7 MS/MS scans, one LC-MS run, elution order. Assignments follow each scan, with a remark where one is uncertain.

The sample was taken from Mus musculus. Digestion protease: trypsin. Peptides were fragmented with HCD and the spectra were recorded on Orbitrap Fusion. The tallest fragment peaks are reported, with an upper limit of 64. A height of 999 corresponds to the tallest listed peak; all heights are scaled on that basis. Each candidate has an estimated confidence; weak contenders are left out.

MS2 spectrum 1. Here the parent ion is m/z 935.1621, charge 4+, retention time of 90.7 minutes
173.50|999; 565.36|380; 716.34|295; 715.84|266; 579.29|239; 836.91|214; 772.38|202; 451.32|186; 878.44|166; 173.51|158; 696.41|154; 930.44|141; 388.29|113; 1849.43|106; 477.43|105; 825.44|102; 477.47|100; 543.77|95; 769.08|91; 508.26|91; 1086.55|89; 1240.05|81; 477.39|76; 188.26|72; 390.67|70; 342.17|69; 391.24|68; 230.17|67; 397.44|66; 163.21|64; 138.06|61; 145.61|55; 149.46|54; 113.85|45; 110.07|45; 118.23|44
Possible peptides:
* (+304.21)-DVETEHAASGEIEGESN(+0.98)ESDSGSC(+57.02)EEMNK(+304.21) selected as M+1, 0.75
* (+304.21)-DVETEHAASGEIEGESNESDSGSC(+57.02)EEMNK(+304.21) selected as M+2, 0.15
A deamidated peptide is hard to tell from a heavier isotope of the unmodified one.
Protein match: Telomere-associated protein RIF1 (Rif1, Q6PR54)
Observed mass: 3736.619 Da (M+1 peak)
Fragment assignments for the first candidate:
173.50|999 = ?; 565.36|380 = y2; 716.34|295 = b11++ iso1; 715.84|266 = b11++; 579.29|239 = b8++; 836.91|214 = b13++; 772.38|202 = b12++; 451.32|186 = y1; 878.44|166 = b5; 173.51|158 = ?; 696.41|154 = y3; 930.44|141 = ?; 388.29|113 = ?; 1849.43|106 = ?; 477.43|105 = ?; 825.44|102 = y4; 477.47|100 = ?; 543.77|95 = b7++; 769.08|91 = ?; 508.26|91 = b6++; 1086.55|89 = b7; 1240.05|81 = ?; 477.39|76 = ?; 188.26|72 = ?; 390.67|70 = ?; 342.17|69 = ?; 391.24|68 = ?; 230.17|67 = ?; 397.44|66 = ?; 163.21|64 = ?; 138.06|61 = ?; 145.61|55 = ?; 149.46|54 = ?; 113.85|45 = ?; 110.07|45 = immonium H; 118.23|44 = ?

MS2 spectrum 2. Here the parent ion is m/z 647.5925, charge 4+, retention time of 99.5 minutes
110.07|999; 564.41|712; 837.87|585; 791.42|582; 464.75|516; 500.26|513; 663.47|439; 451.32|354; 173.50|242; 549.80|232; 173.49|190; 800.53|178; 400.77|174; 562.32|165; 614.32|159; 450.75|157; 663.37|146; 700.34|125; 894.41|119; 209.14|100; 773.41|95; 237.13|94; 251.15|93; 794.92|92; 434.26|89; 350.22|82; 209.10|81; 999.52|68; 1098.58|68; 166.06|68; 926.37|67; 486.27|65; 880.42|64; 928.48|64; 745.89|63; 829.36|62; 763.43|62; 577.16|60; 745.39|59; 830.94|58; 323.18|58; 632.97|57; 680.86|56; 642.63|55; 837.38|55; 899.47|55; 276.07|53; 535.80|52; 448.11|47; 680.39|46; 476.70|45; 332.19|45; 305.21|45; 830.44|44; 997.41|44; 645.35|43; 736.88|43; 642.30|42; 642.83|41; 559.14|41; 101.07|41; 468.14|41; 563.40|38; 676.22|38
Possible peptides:
* (+304.21)-Q(+0.98)QTQHAVEGDC(+57.02)DIHVLK(+304.21), 0.98
Error: +2.0 ppm
Protein match: Alpha-2-HS-glycoprotein (AHSG, P12763)
Observed mass: 2586.341 Da
Fragment assignments:
110.07|999 = immonium H; 564.41|712 = y2; 837.87|585 = b12++; 791.42|582 = b4; 464.75|516 = b5++; 500.26|513 = b6++; 663.47|439 = y3; 451.32|354 = y1; 173.50|242 = ?; 549.80|232 = b7++; 173.49|190 = ?; 800.53|178 = y4; 400.77|174 = y4++; 562.32|165 = b2; 614.32|159 = b8++; 450.75|157 = ?; 663.37|146 = b3; 700.34|125 = b10++; 894.41|119 = b13++; 209.14|100 = int. HV-CO; 773.41|95 = b4-H2O; 237.13|94 = int. HV; 251.15|93 = int. IH; 794.92|92 = y11++; 434.26|89 = b1; 350.22|82 = int. IHV; 209.10|81 = int. HA; 999.52|68 = b6; 1098.58|68 = b7; 166.06|68 = ?; 926.37|67 = ?; 486.27|65 = ?; 880.42|64 = ?; 928.48|64 = b5; 745.89|63 = y10++ iso1; 829.36|62 = b12-NH3++; 763.43|62 = a4; 577.16|60 = ?; 745.39|59 = y10++; 830.94|58 = y12++ iso1; 323.18|58 = ?; 632.97|57 = ?; 680.86|56 = y9++; 642.63|55 = b14+++ iso1; 837.38|55 = ?; 899.47|55 = ?; 276.07|53 = int. DC(+57.02); 535.80|52 = ?; 448.11|47 = int. GDC(+57.02)D; 680.39|46 = ?; 476.70|45 = ?; 332.19|45 = ?; 305.21|45 = y5+++; 830.44|44 = y12++; 997.41|44 = ?; 645.35|43 = b3-H2O; 736.88|43 = ?; 642.30|42 = b14+++; 642.83|41 = b9++; 559.14|41 = ?; 101.07|41 = immonium Q; 468.14|41 = ?; 563.40|38 = ?; 676.22|38 = ?

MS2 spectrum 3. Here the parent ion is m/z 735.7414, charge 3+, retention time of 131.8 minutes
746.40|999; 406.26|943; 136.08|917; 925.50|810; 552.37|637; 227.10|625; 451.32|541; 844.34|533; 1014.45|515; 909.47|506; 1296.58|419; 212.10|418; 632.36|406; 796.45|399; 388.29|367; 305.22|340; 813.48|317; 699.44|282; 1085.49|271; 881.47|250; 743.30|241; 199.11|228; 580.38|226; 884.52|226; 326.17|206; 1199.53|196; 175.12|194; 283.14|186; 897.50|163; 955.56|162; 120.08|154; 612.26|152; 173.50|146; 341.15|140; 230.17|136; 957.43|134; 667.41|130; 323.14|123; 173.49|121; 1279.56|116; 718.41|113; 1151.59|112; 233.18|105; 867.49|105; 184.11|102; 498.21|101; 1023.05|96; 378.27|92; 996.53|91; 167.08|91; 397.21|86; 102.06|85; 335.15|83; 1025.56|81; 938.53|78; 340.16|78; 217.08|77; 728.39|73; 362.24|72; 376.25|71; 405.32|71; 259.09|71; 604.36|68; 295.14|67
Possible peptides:
* K(+304.21)FSEEPEVAANFTK(+304.21), 0.99
Error: +2.2 ppm
Protein match: Nucleolar protein 56 (Nop56, Q9D6Z1)
Observed mass: 2204.202 Da
Fragment assignments:
746.40|999 = ?; 406.26|943 = ?; 136.08|917 = ?; 925.50|810 = b5; 552.37|637 = y2; 227.10|625 = ?; 451.32|541 = y1; 844.34|533 = ?; 1014.45|515 = ?; 909.47|506 = ?; 1296.58|419 = ?; 212.10|418 = ?; 632.36|406 = ?; 796.45|399 = b4; 388.29|367 = ?; 305.22|340 = whole tag; 813.48|317 = y4; 699.44|282 = y3; 1085.49|271 = ?; 881.47|250 = ?; 743.30|241 = ?; 199.11|228 = ?; 580.38|226 = b2; 884.52|226 = y5; 326.17|206 = int. PEV; 1199.53|196 = ?; 175.12|194 = ?; 283.14|186 = ?; 897.50|163 = a5; 955.56|162 = y6; 120.08|154 = immonium F; 612.26|152 = ?; 173.50|146 = ?; 341.15|140 = ?; 230.17|136 = ?; 957.43|134 = ?; 667.41|130 = b3; 323.14|123 = ?; 173.49|121 = ?; 1279.56|116 = ?; 718.41|113 = ?; 1151.59|112 = b7; 233.18|105 = ?; 867.49|105 = y5-NH3; 184.11|102 = ?; 498.21|101 = ?; 1023.05|96 = ?; 378.27|92 = ?; 996.53|91 = ?; 167.08|91 = ?; 397.21|86 = int. PEVA; 102.06|85 = immonium E; 335.15|83 = ?; 1025.56|81 = ?; 938.53|78 = y6-NH3; 340.16|78 = ?; 217.08|77 = ?; 728.39|73 = ?; 362.24|72 = ?; 376.25|71 = ?; 405.32|71 = a1; 259.09|71 = ?; 604.36|68 = ?; 295.14|67 = ?

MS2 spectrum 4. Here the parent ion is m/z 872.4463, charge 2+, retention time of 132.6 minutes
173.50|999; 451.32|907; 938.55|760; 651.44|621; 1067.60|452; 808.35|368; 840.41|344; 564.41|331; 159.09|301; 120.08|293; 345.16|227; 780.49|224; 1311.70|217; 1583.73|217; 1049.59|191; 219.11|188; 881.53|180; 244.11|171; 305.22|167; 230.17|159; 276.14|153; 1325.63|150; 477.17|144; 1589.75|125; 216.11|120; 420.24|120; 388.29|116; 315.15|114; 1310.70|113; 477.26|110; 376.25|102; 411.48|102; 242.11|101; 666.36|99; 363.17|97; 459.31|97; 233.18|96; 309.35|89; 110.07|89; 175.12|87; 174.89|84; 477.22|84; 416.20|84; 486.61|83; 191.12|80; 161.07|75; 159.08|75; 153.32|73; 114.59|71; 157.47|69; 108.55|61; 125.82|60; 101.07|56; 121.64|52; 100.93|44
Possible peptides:
* FAGSAGWEGTESLK(+304.21), 0.99
Error: -1.1 ppm
Protein match: Protein Red (Ik, Q9Z1M8)
Observed mass: 1742.878 Da
Fragment assignments:
173.50|999 = ?; 451.32|907 = y1; 938.55|760 = y6; 651.44|621 = y3; 1067.60|452 = y7; 808.35|368 = ?; 840.41|344 = ?; 564.41|331 = y2; 159.09|301 = immonium W; 120.08|293 = immonium F; 345.16|227 = b4-H2O; 780.49|224 = y4; 1311.70|217 = ?; 1583.73|217 = ?; 1049.59|191 = y7-H2O; 219.11|188 = b2; 881.53|180 = y5; 244.11|171 = int. GW; 305.22|167 = whole tag; 230.17|159 = ?; 276.14|153 = b3; 1325.63|150 = ?; 477.17|144 = ?; 1589.75|125 = ?; 216.11|120 = int. GW-CO; 420.24|120 = ?; 388.29|116 = ?; 315.15|114 = int. AGW; 1310.70|113 = y9; 477.26|110 = ?; 376.25|102 = ?; 411.48|102 = ?; 242.11|101 = ?; 666.36|99 = ?; 363.17|97 = b4; 459.31|97 = ?; 233.18|96 = ?; 309.35|89 = ?; 110.07|89 = ?; 175.12|87 = ?; 174.89|84 = ?; 477.22|84 = ?; 416.20|84 = b5-H2O; 486.61|83 = ?; 191.12|80 = a2; 161.07|75 = ?; 159.08|75 = int. SA; 153.32|73 = ?; 114.59|71 = ?; 157.47|69 = ?; 108.55|61 = ?; 125.82|60 = ?; 101.07|56 = ?; 121.64|52 = ?; 100.93|44 = ?

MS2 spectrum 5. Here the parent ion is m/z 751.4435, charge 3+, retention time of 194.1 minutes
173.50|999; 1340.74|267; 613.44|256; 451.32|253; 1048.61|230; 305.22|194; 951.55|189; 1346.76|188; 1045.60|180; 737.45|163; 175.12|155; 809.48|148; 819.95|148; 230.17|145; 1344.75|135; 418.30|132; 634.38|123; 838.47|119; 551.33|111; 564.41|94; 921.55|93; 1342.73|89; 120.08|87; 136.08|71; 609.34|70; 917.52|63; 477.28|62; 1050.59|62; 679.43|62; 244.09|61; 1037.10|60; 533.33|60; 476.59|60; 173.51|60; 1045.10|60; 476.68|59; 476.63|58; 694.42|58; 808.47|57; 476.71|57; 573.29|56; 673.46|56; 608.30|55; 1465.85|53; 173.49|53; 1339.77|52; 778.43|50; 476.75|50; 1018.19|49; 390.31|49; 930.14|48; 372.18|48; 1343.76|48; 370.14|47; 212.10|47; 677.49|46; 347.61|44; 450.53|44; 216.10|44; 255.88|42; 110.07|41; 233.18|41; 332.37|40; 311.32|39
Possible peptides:
* (+304.21)-ITDGSPSK(+304.21)EDLLVLR selected as M+1, 0.60
* something else, 0.40
Observed mass: 2251.309 Da (M+1 peak)
Fragment assignments:
173.50|999 = ?; 1340.74|267 = ?; 613.44|256 = y5; 451.32|253 = ?; 1048.61|230 = ?; 305.22|194 = whole tag; 951.55|189 = ?; 1346.76|188 = ?; 1045.60|180 = ?; 737.45|163 = y10++; 175.12|155 = y1; 809.48|148 = y12++; 819.95|148 = b10++; 230.17|145 = ?; 1344.75|135 = ?; 418.30|132 = b1; 634.38|123 = b3; 838.47|119 = ?; 551.33|111 = ?; 564.41|94 = ?; 921.55|93 = ?; 1342.73|89 = ?; 120.08|87 = ?; 136.08|71 = ?; 609.34|70 = ?; 917.52|63 = y14++; 477.28|62 = ?; 1050.59|62 = ?; 679.43|62 = ?; 244.09|61 = ?; 1037.10|60 = ?; 533.33|60 = ?; 476.59|60 = ?; 173.51|60 = ?; 1045.10|60 = ?; 476.68|59 = ?; 476.63|58 = ?; 694.42|58 = ?; 808.47|57 = ?; 476.71|57 = ?; 573.29|56 = ?; 673.46|56 = ?; 608.30|55 = ?; 1465.85|53 = ?; 173.49|53 = ?; 1339.77|52 = ?; 778.43|50 = b5; 476.75|50 = ?; 1018.19|49 = ?; 390.31|49 = a1; 930.14|48 = ?; 372.18|48 = ?; 1343.76|48 = ?; 370.14|47 = ?; 212.10|47 = ?; 677.49|46 = ?; 347.61|44 = ?; 450.53|44 = ?; 216.10|44 = ?; 255.88|42 = ?; 110.07|41 = ?; 233.18|41 = ?; 332.37|40 = ?; 311.32|39 = ?

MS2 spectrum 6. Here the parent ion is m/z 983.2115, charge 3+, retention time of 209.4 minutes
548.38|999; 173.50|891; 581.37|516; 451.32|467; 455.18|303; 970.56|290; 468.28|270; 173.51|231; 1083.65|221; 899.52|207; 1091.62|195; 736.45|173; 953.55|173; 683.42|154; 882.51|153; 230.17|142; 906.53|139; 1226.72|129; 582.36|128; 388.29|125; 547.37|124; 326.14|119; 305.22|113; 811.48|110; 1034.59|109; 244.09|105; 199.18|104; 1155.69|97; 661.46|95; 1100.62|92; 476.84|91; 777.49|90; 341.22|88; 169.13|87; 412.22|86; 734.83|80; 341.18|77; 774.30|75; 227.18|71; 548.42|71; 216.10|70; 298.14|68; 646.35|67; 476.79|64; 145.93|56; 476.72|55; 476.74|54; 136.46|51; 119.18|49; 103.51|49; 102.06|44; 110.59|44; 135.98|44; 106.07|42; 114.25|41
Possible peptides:
* (+304.21)-YIPVQ(+0.98)QGPVGVNVTYGGDHIPK(+304.21), 0.95
Error: +0.9 ppm
Protein match: Filamin-A (Flna, Q8BTM8)
Observed mass: 2946.613 Da
Fragment assignments:
548.38|999 = y2; 173.50|891 = ?; 581.37|516 = b2; 451.32|467 = y1; 455.18|303 = ?; 970.56|290 = ?; 468.28|270 = b1; 173.51|231 = ?; 1083.65|221 = ?; 899.52|207 = ?; 1091.62|195 = b7; 736.45|173 = ?; 953.55|173 = y6-NH3; 683.42|154 = ?; 882.51|153 = ?; 230.17|142 = ?; 906.53|139 = b5; 1226.72|129 = ?; 582.36|128 = ?; 388.29|125 = ?; 547.37|124 = ?; 326.14|119 = ?; 305.22|113 = whole tag; 811.48|110 = ?; 1034.59|109 = b6; 244.09|105 = ?; 199.18|104 = ?; 1155.69|97 = ?; 661.46|95 = y3; 1100.62|92 = ?; 476.84|91 = ?; 777.49|90 = b4; 341.22|88 = ?; 169.13|87 = ?; 412.22|86 = ?; 734.83|80 = ?; 341.18|77 = ?; 774.30|75 = ?; 227.18|71 = ?; 548.42|71 = ?; 216.10|70 = ?; 298.14|68 = ?; 646.35|67 = y9++; 476.79|64 = ?; 145.93|56 = ?; 476.72|55 = ?; 476.74|54 = ?; 136.46|51 = ?; 119.18|49 = ?; 103.51|49 = ?; 102.06|44 = ?; 110.59|44 = ?; 135.98|44 = ?; 106.07|42 = ?; 114.25|41 = ?

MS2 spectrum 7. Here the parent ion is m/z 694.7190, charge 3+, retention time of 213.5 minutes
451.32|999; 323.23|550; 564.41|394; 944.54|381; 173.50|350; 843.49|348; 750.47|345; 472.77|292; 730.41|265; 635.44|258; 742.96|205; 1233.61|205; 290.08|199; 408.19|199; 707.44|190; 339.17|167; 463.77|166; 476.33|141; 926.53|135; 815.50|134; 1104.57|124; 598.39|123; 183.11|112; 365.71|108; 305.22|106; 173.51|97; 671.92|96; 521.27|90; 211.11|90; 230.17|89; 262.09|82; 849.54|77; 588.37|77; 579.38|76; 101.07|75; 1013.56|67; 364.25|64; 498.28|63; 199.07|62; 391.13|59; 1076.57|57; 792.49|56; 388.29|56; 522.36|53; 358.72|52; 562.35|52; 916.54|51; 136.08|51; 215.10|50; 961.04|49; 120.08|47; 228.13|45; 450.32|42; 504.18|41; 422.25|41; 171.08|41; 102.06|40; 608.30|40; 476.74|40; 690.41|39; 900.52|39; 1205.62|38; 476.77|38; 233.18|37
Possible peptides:
* (+304.21)-Q(-17.03)VQSLTC(+57.02)EVDALK(+304.21), 0.35
* (+304.21)-QVQ(-17.03)SLTC(+57.02)EVDALK(+304.21), 0.35
* something else, 0.30
Same sequence; the site is what is uncertain.
Observed mass: 2081.135 Da
Fragment assignments for the first candidate:
451.32|999 = y1; 323.23|550 = ?; 564.41|394 = y2; 944.54|381 = b6; 173.50|350 = ?; 843.49|348 = b5; 750.47|345 = y4; 472.77|292 = ?; 730.41|265 = b4; 635.44|258 = y3; 742.96|205 = ?; 1233.61|205 = b8; 290.08|199 = int. C(+57.02)E; 408.19|199 = ?; 707.44|190 = ?; 339.17|167 = ?; 463.77|166 = ?; 476.33|141 = ?; 926.53|135 = b6-H2O; 815.50|134 = a5; 1104.57|124 = b7; 598.39|123 = ?; 183.11|112 = ?; 365.71|108 = ?; 305.22|106 = whole tag; 173.51|97 = ?; 671.92|96 = ?; 521.27|90 = ?; 211.11|90 = ?; 230.17|89 = ?; 262.09|82 = int. TC(+57.02); 849.54|77 = y5; 588.37|77 = ?; 579.38|76 = ?; 101.07|75 = immonium Q; 1013.56|67 = ?; 364.25|64 = ?; 498.28|63 = ?; 199.07|62 = ?; 391.13|59 = int. TC(+57.02)E; 1076.57|57 = a7; 792.49|56 = ?; 388.29|56 = ?; 522.36|53 = ?; 358.72|52 = ?; 562.35|52 = ?; 916.54|51 = a6; 136.08|51 = ?; 215.10|50 = int. VD; 961.04|49 = ?; 120.08|47 = ?; 228.13|45 = int. VQ; 450.32|42 = ?; 504.18|41 = int. C(+57.02)EVD; 422.25|41 = ?; 171.08|41 = ?; 102.06|40 = immonium E; 608.30|40 = ?; 476.74|40 = ?; 690.41|39 = ?; 900.52|39 = ?; 1205.62|38 = a8; 476.77|38 = ?; 233.18|37 = ?